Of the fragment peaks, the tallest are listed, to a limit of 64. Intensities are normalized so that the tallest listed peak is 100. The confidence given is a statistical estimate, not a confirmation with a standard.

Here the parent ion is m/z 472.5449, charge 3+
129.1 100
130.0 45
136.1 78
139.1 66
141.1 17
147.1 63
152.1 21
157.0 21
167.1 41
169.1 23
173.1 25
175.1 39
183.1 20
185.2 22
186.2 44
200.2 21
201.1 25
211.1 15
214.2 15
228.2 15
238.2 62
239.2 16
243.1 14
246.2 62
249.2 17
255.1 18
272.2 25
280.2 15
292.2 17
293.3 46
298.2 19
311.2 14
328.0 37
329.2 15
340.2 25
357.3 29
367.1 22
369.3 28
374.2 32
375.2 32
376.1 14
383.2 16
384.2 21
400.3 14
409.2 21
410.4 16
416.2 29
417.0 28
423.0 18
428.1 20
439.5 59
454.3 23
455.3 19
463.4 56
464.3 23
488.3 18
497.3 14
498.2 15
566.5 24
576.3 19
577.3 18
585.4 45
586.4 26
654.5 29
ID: S[Phospho]PAEAKS[Phospho]PIEVK (confident, 99%)
Theoretical neutral mass: 1414.6146 Da; Mass error: -1.2 ppm; Taxon: Mus musculus; Order not shown by the fragments: S1-S7
Marked peaks: y1 (147.1), y2 (246.2), y3 (375.2), y4 (488.3), y5 (585.4), y5(2+) (293.3), y1-H2O (129.1), y2-H2O (228.2), b2-H3PO4 (167.1), b3-H3PO4 (238.2), b4-H3PO4 or b7-H3PO4(2+) (367.1)

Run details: The sample analysed here came from Mus musculus. What were the spectra measured on? Orbitrap Fusion Lumos. The fragment scans are low resolution (about ±0.5 m/z).